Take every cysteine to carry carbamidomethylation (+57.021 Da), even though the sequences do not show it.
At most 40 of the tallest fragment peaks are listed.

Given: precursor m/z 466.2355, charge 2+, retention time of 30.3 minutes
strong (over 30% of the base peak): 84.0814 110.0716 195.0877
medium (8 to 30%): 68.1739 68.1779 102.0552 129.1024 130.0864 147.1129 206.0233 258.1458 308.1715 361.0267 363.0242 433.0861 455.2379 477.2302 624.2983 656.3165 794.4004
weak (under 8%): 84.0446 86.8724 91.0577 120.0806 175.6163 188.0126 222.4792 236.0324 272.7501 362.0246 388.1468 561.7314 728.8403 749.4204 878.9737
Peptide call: HGIFSNEK (confident)
Mods: none
Chemical formula: C41H62N12O13
Theoretical neutral mass: 930.4559 Da
Precursor mass error: +0.6 ppm
Matched intensity: 70%
Backbone bonds with an ion: 6 of 7
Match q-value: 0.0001
Neutral mass: 930.456 Da
Fragment matches: Imm-E-H2O at 84.0446, Imm-K-NH3 at 84.0814, Imm-E at 102.0552, Imm-H at 110.0716, Imm-F at 120.0806, y1-H2O at 129.1024, y1-NH3 at 130.0864, y1 at 147.1129, b2 at 195.0877, y2-H2O at 258.1458, b3 at 308.1715, b4 at 455.2379, y4 at 477.2302, y5 at 624.2983, b6 at 656.3165, y7 at 794.4004

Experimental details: Species listed for the study: Leishmania tarentolae and Trypanosoma cruzi cruzi. The peptides come from proteins digested with trypsin. The measurements were made on Q Exactive.